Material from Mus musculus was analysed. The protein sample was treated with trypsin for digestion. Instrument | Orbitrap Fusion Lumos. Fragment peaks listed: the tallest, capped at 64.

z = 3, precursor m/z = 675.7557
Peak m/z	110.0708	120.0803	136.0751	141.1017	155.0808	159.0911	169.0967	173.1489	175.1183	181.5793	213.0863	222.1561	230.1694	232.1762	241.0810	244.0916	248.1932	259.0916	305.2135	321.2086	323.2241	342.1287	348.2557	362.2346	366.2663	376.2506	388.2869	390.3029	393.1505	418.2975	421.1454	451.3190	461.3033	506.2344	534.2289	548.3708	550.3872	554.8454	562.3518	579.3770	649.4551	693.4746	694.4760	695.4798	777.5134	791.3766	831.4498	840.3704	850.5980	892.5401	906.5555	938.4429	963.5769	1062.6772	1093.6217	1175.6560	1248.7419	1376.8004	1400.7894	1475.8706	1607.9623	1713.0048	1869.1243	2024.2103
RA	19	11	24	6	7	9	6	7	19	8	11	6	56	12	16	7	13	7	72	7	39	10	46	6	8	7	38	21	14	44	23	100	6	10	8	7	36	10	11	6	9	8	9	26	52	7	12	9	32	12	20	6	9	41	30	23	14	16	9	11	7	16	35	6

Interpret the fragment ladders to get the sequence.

The precursor at m/z 675.7557 with charge 3+ has a neutral mass of 2024.245 Da.

y-ion series, C-terminus onward, starting at 19.018 (water plus a proton):
y1 451.3190: +432.3012 = K(+304.21)
y2 550.3872: +99.0682 = V
y3 649.4551: +99.0679 = V
y 777.5134: +128.0583 = possibly Q, or A + G
y 892.5401: +115.0267 = possibly D
y 963.5769: +71.0368 = A
y 1175.6560: +212.0791 = possibly D + P
y 1607.9623: +432.3063 = K(+304.21)
MH+ - last y ion: 417.29 = L/I with the terminal +304.21

b fragments, read from the N-terminus, starting with one proton (1.007):
b1 418.2975: +417.2902 = L/I with the terminal +304.21
b2 850.5980: +432.3005 = K(+304.21)
b4 1062.6772: +212.0792 = possibly D + P
b 1248.7419: +186.0647 = possibly W, or A + D, or E + G
b 1376.8004: +128.0585 = possibly Q, or A + G
b 1475.8706: +99.0702 = V
Subtracting water and the last b ion from MH+: 531.37 = possibly K(+304.21) + V

Together the steps give (tmtpro)-LK(tmtpro)[212.0792]A[115.0267][128.0585]VVK(tmtpro), with each open stretch written as its mass. L stands for leucine or isoleucine, which have the same mass.

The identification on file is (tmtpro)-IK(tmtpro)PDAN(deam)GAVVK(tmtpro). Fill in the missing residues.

Gap 212.0792 -> PD (212.080)
Gap 115.0267 -> N(deam) (115.027)
Gap 128.0585 -> GA (128.059)
Total: 2024.245 Da calculated, 2024.245 Da from the precursor.

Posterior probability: 99%
Peaks accounted for:
244.0916	internal AN(deam)G
305.2135	whole tag
390.3029	a1
418.2975	b1
451.3190	y1
550.3872	y2
649.4551	y3
777.5134	y5
850.5980	b2
892.5401	y6
963.5769	y7
1062.6772	b4
1175.6560	y9
1248.7419	b6
1376.8004	b8
1475.8706	b9
1607.9623	y10